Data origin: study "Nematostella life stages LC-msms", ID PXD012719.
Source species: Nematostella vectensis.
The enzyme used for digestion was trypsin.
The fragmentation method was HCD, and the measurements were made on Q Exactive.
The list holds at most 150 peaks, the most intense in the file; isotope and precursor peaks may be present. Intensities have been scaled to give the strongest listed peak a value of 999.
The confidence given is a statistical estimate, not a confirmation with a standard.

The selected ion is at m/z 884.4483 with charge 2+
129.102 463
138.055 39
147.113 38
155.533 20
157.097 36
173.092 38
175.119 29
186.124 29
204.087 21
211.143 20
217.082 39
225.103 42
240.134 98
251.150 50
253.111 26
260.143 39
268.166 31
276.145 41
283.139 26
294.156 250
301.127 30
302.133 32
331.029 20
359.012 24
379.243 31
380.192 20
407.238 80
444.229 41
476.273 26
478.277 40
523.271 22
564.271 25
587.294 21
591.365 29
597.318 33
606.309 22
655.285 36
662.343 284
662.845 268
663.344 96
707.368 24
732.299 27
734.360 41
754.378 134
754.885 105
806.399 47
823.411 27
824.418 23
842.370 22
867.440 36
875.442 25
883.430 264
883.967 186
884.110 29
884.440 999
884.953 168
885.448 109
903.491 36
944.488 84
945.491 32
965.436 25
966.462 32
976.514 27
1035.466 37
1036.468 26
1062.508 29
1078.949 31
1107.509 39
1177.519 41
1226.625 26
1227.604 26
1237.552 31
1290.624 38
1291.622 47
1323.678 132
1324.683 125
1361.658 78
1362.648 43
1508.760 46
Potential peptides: {"KMPSPPGQPLEEKSEL as its M+1 isotope": 0.85}
PTMs: none
Theoretical neutral mass: 1765.8920 Da
Matched intensity: 29%
Observed mass: 1766.882 Da (M+1 peak)
Order taken from the database: K1-M2, P3-S4, P6-Q8, P9-L10, K13-L16
Fragment ions: 476.273: y(4), 734.360: y(6), 944.488: y(8), 1226.625: y(11), 1323.678: y(12), 662.343: y(12)^2, 754.378: y(14)^2, 260.143: b(2), 444.229: b(4), 823.411: b(8), 1291.622: b(12), 587.294: y(5)-H2O, 523.271: b(5)-H2O, 806.399: b(8)-NH3, 875.442: prec-NH3^2, 283.139: int PGQ, 380.192: int PPGQ, 662.845: y(12)^2 M+1, 663.344: y(12)^2 M+2, 754.885: y(14)^2 M+1, 824.418: b(8) M+1, 945.491: y(8) M+1, 1324.683: y(12) M+1